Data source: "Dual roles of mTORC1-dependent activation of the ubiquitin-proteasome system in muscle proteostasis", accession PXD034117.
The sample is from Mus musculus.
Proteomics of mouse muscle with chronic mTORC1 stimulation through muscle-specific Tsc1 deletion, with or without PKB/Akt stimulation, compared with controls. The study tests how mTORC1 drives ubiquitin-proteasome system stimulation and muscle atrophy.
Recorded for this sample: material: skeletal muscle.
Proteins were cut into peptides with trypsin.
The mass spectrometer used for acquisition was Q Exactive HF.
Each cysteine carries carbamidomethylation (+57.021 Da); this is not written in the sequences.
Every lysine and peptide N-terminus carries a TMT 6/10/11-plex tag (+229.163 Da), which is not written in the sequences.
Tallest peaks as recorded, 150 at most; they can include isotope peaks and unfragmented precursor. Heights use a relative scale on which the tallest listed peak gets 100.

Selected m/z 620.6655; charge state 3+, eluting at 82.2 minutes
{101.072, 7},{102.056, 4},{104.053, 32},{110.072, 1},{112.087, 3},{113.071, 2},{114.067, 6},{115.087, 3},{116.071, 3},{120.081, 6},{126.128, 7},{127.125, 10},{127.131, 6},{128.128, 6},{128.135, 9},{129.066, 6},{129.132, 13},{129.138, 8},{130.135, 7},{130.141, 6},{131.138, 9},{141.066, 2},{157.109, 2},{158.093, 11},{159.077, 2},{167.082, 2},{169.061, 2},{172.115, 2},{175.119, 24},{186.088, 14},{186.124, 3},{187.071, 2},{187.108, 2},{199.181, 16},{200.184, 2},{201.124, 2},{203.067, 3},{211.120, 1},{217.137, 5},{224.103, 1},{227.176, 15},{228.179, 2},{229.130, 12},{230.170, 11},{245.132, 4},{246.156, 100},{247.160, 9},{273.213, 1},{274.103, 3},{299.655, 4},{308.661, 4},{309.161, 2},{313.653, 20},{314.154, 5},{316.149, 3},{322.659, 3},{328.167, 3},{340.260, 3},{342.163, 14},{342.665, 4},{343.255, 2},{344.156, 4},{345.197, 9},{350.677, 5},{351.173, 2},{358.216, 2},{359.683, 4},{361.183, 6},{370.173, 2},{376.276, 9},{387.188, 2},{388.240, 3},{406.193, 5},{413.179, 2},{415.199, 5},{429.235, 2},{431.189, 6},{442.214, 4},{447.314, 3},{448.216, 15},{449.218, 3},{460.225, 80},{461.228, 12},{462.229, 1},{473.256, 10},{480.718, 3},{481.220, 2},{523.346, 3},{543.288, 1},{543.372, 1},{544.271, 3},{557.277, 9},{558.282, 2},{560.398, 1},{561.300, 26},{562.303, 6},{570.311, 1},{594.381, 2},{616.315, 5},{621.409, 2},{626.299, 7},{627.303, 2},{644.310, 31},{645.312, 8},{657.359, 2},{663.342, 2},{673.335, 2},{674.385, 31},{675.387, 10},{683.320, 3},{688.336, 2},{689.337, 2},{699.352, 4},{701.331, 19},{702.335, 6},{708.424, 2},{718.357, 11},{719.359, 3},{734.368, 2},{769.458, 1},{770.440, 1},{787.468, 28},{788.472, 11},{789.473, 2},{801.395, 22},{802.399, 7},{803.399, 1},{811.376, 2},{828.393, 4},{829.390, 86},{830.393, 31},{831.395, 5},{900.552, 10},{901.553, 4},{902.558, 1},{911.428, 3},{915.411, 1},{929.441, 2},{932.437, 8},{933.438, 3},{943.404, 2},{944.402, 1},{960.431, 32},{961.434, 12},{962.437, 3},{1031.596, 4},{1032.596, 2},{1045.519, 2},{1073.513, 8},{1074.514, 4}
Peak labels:
y1+ +R 175.119
y2+ +A 246.156
y3+ +D 361.183
y4+ +S 448.216
y5+ +L 561.300
y6+ +L 674.385
y7+ +L 787.468
y8+ +L 900.552
y9+ +M 1031.596
b1+ +D 345.197
b2+ +D 460.225
b3+ +P 557.277
b4+ +S 644.310
b5+ +G 701.331
b6+ +Q 829.390
b7+ +M 960.431
b8+ +L 1073.513
y1-H2O+ 157.109
y1-NH3+ 158.093
y2-NH3+ 229.130
y3-NH3+ 344.156
y4-NH3+ 431.189
y5-H2O+ 543.288
y5-NH3+ 544.271
y6-NH3+ 657.359
y7-H2O+ 769.458
y7-NH3+ 770.440
b2-H2O+ 442.214
b4-H2O+ 626.299
b5-H2O+ 683.320
b6-H2O+ 811.376
b7-NH3+ 943.404
a4+ 616.315
a5+ 673.335
a6+ 801.395
a7+ 932.437
a8+ 1045.519
int(DA-CO) 159.077
int(GQ) 186.088
int(DA) 187.071
int(LL-CO) 199.181
int(LS) 201.124
int(SD) 203.067
int(ML-CO) 217.137
int(LL) 227.176
int(ML) 245.132
int(SDA) 274.103
int(LSD) 316.149
int(LLL) 340.260
int(MLL) 358.216
int(PSGQ) 370.173
int(LSDA) 387.188
int(LLSD) 429.235
immonium Q 101.072
immonium M 104.053
immonium R-NH3 112.087
cleaved tag 230.170
tag reporter 126.128
tag reporter 127.125
tag reporter 127.131
tag reporter 128.128
tag reporter 128.135
tag reporter 129.132
tag reporter 129.138
tag reporter 130.135
tag reporter 130.141
tag reporter 131.138
int(LL-CO) M+1 200.184
int(LL) M+1 228.179
y2+ M+1 247.160
y4+ M+1 449.218
b2+ M+1 461.228
b2+ M+2 462.229
b3+ M+1 558.282
y5+ M+1 562.303
b4-H2O+ M+1 627.303
b4+ M+1 645.312
y6+ M+1 675.387
b5+ M+1 702.335
y7+ M+1 788.472
y7+ M+2 789.473
a6+ M+1 802.399
a6+ M+2 803.399
b6+ M+1 830.393
b6+ M+2 831.395
y8+ M+1 901.553
y8+ M+2 902.558
a7+ M+1 933.438
b7-NH3+ M+1 944.402
b7+ M+1 961.434
b7+ M+2 962.437
y9+ M+1 1032.596
b8+ M+1 1074.514
Candidate peptides:
1. DDPSGQMLLLLSDAR - 99%
Elemental formula: C76[13C]4H135N20[15N]O27S
Monoisotopic mass: 1858.9662 Da
Error: +4.6 ppm
Explained intensity: 82%
Bond coverage: 14 of 14
Precursor neutral mass: 1858.975 Da